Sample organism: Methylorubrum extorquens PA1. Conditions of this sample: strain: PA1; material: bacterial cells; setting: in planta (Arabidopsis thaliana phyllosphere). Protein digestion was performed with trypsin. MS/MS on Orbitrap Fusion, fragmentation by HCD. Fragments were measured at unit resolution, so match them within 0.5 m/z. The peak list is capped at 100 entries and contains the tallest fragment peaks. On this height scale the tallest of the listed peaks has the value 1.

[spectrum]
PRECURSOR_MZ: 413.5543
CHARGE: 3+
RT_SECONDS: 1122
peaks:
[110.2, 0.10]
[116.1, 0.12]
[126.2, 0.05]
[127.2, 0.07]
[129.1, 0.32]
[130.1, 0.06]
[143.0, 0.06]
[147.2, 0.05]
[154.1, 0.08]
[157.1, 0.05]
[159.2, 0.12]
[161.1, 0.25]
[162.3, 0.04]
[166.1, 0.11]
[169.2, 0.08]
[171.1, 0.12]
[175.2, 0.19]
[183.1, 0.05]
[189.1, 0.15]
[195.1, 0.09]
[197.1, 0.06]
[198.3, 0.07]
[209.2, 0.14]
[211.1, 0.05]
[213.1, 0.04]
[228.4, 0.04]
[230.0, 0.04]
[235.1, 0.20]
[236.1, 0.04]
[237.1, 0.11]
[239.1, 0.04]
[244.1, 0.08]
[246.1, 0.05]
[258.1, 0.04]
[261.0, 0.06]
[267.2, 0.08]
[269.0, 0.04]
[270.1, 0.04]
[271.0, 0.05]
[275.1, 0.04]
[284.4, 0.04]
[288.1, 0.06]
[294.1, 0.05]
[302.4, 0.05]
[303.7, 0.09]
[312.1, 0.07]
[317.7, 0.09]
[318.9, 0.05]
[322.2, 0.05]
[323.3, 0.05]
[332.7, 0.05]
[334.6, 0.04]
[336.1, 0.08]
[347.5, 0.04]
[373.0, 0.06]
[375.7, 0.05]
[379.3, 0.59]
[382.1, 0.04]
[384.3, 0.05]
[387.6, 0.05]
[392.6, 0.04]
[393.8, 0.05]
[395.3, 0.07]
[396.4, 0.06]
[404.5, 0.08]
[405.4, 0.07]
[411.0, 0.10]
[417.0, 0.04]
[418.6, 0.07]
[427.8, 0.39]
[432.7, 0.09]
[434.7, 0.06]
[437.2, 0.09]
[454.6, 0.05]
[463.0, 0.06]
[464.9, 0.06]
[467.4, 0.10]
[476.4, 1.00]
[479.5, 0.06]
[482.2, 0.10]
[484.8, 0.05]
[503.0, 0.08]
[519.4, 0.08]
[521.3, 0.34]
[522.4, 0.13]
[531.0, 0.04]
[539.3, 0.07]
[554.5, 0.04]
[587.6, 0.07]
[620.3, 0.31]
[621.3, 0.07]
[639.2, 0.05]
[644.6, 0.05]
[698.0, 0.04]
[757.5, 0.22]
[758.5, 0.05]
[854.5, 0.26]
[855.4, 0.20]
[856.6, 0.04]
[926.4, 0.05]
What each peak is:
175.2,y1+ +R
521.3,y5+
620.3,y6+ +V
757.5,y7+ +H
379.3,y7++
854.5,y8+ +P
427.8,y8++
476.4,y9++ +P
189.1,b2+ +TS
157.1,y1-H2O+
467.4,y9-H2O++
171.1,b2-H2O+
161.1,a2+
482.2,b5+ or b10++
110.2,imm. H
522.4,y5+ M+1
621.3,y6+ M+1
758.5,y7+ M+1
Peptide: TSVPPHVSTGTR 0.99
Mods: none | Calculated mass: 1237.6415 Da | Precursor error: -0.3 ppm | Intensity explained: 45% | Bonds covered: 7 of 11 | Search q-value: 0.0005 | From protein: Elongation factor P (efp, B7KT38) | Observed mass: 1237.641 Da | Stretches of unproven order: T1-S2, S8-T11